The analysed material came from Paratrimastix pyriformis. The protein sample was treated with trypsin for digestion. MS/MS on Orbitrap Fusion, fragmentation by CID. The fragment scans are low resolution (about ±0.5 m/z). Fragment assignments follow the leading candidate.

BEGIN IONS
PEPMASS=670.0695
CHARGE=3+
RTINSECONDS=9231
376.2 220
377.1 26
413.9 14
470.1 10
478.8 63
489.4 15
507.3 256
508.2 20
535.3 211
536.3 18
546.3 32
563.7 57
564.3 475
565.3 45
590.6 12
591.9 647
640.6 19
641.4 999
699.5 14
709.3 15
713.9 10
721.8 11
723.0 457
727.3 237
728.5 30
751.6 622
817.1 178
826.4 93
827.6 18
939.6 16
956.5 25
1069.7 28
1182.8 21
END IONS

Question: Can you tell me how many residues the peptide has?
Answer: Its length is 14 residues.

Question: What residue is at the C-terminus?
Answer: It is lysine (K).

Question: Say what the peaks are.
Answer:
y1: 376.2
y1 isotope: 377.1
b7^2+: 478.8
y2: 507.3
y2 isotope: 508.2
b8^2+: 535.3
y3-18: 546.3
y3: 564.3
y3 isotope: 565.3
b10^2+: 641.4
b5: 699.5
b11^2+: 723.0
y4: 727.3
y4 isotope: 728.5
b12^2+: 751.6
b13^2+: 817.1
y5: 826.4
b7: 956.5
b8: 1069.7
b9: 1182.8

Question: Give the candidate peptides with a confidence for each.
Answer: [TMT6plex]-TVVGLQELIVYGMK[TMT6plex] - firm, 99%

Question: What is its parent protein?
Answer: Hydroxylamine reductase (PAPYR_368, A0ABQ8UW65), residues 144 to 157 (not unique: other genes encoding it, 2).

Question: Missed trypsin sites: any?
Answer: None present.